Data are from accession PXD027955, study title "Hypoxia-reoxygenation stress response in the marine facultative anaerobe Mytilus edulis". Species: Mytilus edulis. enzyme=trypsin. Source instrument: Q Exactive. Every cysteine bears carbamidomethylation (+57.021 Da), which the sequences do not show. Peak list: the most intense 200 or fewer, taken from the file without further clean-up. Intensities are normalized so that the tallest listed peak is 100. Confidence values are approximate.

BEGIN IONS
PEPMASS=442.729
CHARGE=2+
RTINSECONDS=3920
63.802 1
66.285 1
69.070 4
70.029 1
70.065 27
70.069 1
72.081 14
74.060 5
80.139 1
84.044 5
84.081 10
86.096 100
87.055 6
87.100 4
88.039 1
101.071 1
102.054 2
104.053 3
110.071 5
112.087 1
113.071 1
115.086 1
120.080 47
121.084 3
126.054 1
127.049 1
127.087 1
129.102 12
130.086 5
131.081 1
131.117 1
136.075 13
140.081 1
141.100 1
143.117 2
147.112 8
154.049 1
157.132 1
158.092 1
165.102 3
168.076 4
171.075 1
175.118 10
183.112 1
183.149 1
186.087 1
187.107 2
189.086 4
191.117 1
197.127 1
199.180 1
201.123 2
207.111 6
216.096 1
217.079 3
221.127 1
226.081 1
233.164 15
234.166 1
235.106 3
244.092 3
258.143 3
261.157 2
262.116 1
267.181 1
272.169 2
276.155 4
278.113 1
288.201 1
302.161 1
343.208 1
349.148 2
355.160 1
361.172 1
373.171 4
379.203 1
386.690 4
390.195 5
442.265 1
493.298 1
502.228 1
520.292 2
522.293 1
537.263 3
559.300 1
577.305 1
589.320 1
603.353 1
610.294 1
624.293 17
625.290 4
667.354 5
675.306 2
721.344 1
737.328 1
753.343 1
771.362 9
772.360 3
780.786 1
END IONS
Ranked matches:
1. IFSFNEK - very likely
Mods: none | Monoisotopic mass: 883.4440 Da | Matched intensity: 63% | Measured neutral mass: 883.443 Da
What each peak is: imm. E-H2O (84.044); imm. K-NH3 (84.081); imm. L/I (86.096); imm. N (87.055); imm. L/I isotope (87.100); imm. E (102.054); imm. F (120.080); imm. F isotope (121.084); y1-H2O (129.102); y1-NH3 (130.086); y1 (147.112); int. FS-CO (207.111); int. NE-CO (216.096); int. NE-H2O (226.081); a2 (233.164); a2 isotope (234.166); int. FS (235.106); int. NE (244.092); y2-H2O (258.143); b2 (261.157); int. FN (262.116); y2 (276.155); int. SFN (349.148); y3-NH3 (373.171); y3 (390.195); y4 (537.263); y5 (624.293); y6 (771.362); y6 isotope (772.360)